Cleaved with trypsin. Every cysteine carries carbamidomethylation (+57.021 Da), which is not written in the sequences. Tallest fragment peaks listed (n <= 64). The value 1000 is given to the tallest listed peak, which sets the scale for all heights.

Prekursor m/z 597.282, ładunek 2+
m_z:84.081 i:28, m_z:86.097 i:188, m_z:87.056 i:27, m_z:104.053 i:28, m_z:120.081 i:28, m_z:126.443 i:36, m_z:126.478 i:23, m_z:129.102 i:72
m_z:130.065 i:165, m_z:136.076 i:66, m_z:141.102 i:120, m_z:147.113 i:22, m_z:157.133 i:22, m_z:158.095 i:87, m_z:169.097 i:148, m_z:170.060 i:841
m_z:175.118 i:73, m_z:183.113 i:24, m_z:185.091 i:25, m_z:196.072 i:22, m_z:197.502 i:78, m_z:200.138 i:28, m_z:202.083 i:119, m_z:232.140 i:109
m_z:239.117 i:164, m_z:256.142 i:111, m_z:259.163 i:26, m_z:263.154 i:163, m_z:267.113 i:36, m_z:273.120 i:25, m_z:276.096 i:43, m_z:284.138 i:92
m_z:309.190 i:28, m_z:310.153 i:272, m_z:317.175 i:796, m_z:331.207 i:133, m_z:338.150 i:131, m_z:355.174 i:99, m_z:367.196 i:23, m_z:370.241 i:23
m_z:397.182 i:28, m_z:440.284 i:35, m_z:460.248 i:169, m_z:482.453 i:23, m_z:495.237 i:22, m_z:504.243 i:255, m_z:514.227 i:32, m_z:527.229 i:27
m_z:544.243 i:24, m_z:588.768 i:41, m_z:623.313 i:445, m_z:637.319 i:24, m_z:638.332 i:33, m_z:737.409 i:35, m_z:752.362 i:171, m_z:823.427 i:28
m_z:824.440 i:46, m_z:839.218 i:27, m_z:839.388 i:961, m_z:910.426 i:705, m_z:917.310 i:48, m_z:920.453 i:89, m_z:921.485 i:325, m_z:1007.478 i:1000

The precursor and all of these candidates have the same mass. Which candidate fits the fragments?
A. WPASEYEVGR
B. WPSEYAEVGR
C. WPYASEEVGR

The peptide is WPASEYEVGR (A). b and y ions with a match: 12 for A, 8 for B and 8 for C.

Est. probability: 0.99
What each peak is: 136.076 [Imm-Y], 141.102 [PA-CO internal], 158.095 [y1-NH3], 169.097 [PA internal], 175.118 [y1], 232.140 [y2], 256.142 [a2], 284.138 [b2], 331.207 [y3], 355.174 [b3], 460.248 [y4], 495.237 [y9-H2O²⁺], 504.243 [y9²⁺], 588.768 [parent-NH3²⁺], 623.313 [y5], 752.362 [y6], 839.388 [y7], 910.426 [y8], 1007.478 [y9]